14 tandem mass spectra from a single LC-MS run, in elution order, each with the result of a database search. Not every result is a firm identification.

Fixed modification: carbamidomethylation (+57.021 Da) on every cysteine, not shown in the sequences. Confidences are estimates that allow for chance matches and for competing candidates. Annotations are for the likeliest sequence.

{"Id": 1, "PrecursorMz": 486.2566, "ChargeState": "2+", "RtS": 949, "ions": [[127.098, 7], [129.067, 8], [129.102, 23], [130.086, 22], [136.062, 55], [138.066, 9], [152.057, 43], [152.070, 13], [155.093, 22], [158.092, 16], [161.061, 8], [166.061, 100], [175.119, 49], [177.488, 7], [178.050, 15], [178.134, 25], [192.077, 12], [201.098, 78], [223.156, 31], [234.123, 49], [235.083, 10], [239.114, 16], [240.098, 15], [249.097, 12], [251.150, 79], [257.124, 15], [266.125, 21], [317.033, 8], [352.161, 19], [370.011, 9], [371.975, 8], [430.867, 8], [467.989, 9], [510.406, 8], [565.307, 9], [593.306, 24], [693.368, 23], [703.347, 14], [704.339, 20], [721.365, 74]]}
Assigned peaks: nothing assigned
Possible peptides: unassigned

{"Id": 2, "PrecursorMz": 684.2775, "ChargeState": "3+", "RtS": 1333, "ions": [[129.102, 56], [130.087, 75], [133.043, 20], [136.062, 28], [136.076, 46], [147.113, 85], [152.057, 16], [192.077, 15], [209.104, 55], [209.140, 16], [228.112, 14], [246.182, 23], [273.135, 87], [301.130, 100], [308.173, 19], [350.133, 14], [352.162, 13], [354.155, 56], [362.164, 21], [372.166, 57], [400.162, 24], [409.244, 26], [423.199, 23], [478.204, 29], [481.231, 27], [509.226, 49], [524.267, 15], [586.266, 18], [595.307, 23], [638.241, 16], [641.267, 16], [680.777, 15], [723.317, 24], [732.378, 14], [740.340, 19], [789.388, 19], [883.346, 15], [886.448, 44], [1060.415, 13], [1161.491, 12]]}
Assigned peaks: nothing assigned
Possible peptides: no confident match

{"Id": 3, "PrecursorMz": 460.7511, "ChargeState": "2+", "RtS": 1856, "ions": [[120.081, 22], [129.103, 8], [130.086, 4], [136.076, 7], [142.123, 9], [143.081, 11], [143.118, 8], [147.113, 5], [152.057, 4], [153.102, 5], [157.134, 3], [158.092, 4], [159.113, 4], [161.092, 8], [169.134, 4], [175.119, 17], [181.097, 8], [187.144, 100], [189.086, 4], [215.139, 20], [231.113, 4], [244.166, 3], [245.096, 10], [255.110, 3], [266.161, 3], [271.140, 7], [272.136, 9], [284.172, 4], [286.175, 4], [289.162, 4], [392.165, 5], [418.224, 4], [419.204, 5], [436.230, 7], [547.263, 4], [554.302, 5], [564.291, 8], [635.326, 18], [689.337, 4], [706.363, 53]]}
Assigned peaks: nothing assigned
Possible peptides: unknown

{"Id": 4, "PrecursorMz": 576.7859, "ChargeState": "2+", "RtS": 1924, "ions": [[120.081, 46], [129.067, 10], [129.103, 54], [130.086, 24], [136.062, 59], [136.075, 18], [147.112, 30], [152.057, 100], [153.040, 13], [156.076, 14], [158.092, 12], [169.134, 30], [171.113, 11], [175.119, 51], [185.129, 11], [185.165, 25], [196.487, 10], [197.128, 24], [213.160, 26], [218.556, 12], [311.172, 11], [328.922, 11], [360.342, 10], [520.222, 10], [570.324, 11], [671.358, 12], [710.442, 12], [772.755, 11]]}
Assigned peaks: nothing assigned
Possible peptides: unassigned

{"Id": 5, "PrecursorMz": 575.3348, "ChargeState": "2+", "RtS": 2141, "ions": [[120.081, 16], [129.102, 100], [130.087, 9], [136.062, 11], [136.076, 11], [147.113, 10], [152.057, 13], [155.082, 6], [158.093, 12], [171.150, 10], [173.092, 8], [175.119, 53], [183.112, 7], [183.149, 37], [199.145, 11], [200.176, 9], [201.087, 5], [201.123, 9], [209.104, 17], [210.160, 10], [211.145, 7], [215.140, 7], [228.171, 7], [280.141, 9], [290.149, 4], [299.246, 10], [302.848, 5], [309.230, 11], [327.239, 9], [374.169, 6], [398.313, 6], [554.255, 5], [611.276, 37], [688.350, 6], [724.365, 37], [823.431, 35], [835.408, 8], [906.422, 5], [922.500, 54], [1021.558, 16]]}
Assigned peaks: y1-H2O (129.102), y1-NH3 (130.087), imm Y (136.076), y1 (147.113), a2 (200.176), b2-H2O (210.160), b2-NH3 (211.145), b2 (228.171), y7 (922.500), y8 (1021.558)
Possible peptides:
* KVDYVEIRK | 60%

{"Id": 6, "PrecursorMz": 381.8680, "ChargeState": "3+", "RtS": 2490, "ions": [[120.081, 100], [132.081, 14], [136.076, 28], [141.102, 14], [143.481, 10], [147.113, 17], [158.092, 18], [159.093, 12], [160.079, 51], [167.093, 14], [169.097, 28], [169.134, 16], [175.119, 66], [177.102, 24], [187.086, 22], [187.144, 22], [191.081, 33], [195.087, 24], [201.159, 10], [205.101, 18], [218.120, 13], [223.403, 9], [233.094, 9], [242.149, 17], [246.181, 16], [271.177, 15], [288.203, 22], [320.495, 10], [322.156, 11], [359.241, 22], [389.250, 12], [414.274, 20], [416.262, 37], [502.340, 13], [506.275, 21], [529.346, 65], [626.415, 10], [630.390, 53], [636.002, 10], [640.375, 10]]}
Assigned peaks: nothing assigned
Possible peptides: unidentified

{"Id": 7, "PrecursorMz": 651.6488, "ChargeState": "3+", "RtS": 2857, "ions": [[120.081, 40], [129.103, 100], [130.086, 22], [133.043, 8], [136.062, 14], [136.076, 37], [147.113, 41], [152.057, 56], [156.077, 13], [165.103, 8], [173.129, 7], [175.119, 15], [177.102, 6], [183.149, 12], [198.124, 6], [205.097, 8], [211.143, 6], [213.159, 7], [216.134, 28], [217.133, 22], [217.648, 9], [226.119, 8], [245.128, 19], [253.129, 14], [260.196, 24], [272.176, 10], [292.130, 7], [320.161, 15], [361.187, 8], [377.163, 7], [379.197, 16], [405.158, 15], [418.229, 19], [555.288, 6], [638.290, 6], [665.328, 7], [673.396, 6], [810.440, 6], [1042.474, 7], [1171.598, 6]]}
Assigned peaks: nothing assigned
Possible peptides: unidentified

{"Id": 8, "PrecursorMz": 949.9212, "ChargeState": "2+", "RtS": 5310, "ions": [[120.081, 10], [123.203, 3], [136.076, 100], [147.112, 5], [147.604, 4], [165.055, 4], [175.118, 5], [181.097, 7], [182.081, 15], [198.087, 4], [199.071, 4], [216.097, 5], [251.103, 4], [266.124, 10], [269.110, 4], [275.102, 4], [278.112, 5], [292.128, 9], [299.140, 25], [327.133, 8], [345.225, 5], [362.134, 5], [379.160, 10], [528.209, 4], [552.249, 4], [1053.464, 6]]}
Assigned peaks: nothing assigned
Possible peptides: no confident match

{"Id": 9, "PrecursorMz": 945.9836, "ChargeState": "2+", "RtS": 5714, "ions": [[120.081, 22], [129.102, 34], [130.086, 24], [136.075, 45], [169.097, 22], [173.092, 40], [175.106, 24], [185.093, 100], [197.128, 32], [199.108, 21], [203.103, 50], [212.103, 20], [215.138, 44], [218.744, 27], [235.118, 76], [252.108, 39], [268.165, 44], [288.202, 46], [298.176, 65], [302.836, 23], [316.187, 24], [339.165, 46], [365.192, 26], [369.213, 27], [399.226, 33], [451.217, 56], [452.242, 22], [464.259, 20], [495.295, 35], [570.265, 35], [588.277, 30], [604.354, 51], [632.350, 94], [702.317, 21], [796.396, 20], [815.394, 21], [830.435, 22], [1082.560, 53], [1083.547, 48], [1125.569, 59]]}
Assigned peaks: nothing assigned
Possible peptides: not identified

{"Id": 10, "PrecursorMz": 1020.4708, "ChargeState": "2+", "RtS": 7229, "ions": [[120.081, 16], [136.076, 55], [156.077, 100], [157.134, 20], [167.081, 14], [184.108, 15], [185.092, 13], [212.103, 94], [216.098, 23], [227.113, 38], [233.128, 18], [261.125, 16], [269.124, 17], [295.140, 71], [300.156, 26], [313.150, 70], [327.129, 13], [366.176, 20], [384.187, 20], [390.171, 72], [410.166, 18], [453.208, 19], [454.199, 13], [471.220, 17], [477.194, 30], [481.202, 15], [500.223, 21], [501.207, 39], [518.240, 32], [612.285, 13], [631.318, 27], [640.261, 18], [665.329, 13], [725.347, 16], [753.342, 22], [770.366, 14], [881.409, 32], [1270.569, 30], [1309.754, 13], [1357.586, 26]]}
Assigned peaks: nothing assigned
Possible peptides: no confident match

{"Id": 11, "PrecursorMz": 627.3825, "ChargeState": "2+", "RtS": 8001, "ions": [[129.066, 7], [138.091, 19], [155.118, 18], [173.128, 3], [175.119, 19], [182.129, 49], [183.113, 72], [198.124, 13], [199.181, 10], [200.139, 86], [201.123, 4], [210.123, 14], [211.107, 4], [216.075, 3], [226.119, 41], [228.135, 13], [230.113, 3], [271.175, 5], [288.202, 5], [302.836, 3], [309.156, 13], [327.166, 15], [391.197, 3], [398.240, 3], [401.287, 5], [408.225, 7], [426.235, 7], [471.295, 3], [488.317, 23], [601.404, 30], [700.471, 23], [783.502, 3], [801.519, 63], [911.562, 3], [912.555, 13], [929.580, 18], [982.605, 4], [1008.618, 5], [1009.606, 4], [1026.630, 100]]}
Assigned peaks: nothing assigned
Possible peptides: not identified

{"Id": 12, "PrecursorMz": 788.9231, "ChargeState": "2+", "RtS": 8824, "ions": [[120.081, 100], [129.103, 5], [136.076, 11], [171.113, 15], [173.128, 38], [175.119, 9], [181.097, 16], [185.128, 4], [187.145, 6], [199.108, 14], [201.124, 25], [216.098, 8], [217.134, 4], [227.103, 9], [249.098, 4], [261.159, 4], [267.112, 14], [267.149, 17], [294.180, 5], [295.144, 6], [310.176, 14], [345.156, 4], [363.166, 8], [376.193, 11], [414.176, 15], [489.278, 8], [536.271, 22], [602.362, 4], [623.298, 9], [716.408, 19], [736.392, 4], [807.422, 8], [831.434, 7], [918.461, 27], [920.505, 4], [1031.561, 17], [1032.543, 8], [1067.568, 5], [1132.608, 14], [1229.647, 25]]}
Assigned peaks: nothing assigned
Possible peptides: not identified

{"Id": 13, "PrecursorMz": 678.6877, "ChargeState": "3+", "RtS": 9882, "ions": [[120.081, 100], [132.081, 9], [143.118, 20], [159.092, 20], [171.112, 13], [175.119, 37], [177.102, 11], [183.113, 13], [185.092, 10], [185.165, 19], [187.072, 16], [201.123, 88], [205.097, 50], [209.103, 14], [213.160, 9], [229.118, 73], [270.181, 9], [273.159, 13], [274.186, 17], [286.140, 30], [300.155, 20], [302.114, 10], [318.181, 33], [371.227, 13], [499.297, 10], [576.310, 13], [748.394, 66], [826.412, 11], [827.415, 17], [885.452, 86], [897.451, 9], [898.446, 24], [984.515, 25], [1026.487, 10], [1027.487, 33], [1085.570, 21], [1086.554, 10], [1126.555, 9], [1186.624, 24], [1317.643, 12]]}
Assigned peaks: nothing assigned
Possible peptides: none found
Several fragments fit a peptide of similar m/z: FGIVEGLMTTVHATTATQR, charge 3, m/z 678.35; its peaks: y1 (175.119), b2 (205.097), b3 (318.181), y5 (576.310), y7 (748.394), y8 (885.452), y10 (1085.570), y11 (1186.624)

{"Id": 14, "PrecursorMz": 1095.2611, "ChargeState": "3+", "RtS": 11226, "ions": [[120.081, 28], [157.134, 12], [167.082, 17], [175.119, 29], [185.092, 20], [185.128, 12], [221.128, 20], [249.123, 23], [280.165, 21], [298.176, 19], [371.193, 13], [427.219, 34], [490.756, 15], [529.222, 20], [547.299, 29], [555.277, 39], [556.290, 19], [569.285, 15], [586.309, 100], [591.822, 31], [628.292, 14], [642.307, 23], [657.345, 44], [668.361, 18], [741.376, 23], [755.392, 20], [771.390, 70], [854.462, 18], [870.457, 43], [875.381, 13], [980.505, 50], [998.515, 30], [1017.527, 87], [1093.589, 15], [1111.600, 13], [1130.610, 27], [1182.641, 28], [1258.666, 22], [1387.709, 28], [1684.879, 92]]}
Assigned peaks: nothing assigned
Possible peptides: unassigned

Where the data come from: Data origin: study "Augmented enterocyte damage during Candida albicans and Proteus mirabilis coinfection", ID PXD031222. Organisms in this study: Candida albicans and Proteus mirabilis HI4320. Conditions of this sample: strain: HI4320; medium: KBM cell culture medium; treatment: none (unconditioned medium); time: 5 h. Digestion: trypsin. Instrument: Q Exactive HF.